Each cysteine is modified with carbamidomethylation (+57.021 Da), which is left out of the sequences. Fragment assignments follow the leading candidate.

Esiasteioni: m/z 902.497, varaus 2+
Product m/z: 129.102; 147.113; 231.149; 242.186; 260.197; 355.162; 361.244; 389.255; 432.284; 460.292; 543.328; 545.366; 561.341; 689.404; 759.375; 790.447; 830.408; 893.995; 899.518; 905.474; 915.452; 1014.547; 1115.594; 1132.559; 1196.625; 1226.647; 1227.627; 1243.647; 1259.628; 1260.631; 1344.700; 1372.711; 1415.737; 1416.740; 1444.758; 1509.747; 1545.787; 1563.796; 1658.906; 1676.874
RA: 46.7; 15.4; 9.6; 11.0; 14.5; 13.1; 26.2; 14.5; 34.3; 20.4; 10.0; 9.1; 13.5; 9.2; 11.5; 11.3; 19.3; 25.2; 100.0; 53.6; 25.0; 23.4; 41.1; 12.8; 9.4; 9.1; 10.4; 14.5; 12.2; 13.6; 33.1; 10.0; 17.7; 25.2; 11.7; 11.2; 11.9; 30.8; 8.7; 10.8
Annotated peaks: 147.113 (y1), 260.197 (y2), 361.244 (y3), 432.284 (y4), 545.366 (y5), 899.518 (y8), 1014.547 (y9), 1115.594 (y10), 1243.647 (y11), 1344.700 (y12), 1415.737 (y13), 242.186 (b2), 389.255 (b3), 460.292 (b4), 561.341 (b5), 689.404 (b6), 790.447 (b7), 905.474 (b8), 1259.628 (b11), 1372.711 (b12), 129.102 (y1-H2O), 1545.787 (y14-NH3), 543.328 (b5-H2O), 355.162 (internal PEQ), 1260.631 (b11 isotope), 1416.740 (y13 isotope)
Top hit: KLFATQTDPEQIATIK
Chance of being right: 0.99
Alternative assignments: none close
Formula: C81H134N20O26; Matched intensity: 75%; From protein: Nucleoporin Nup159/Nup146 N-terminal domain-containing protein (SMACR_04904, A0A8S8ZPS7); Position in protein: 1267-1282; Species: Sordaria macrospora; Stretches of unproven order: K1-L2, P9-Q11

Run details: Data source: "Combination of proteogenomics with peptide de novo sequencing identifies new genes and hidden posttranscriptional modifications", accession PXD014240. In terms of species, the sample is from Sordaria macrospora. Sample conditions: strain: R19027 (wild type); genotype: wild type; genome: PRJNA391581; material: mycelium; time: 7 days; medium: BMM liquid medium; method: trypsin digestion, pH 8. Protease: trypsin.